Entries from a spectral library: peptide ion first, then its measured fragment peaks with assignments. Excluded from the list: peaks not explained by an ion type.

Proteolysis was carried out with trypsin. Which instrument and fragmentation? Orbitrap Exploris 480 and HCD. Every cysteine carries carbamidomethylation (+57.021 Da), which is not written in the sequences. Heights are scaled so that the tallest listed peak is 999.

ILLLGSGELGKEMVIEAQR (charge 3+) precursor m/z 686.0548
mass: 175.119, height: 287, id: y1
mass: 199.180, height: 999, id: a2
mass: 227.175, height: 844, id: b2
mass: 340.259, height: 158, id: b3
mass: 503.254, height: 160, id: y4
mass: 616.345, height: 179, id: y5
mass: 802.411, height: 471, id: y15++
mass: 846.445, height: 174, id: y7
mass: 858.951, height: 346, id: y16++
mass: 915.492, height: 394, id: y17++
mass: 975.492, height: 256, id: y8
mass: 1160.612, height: 350, id: y10
Confidence in the match: almost certain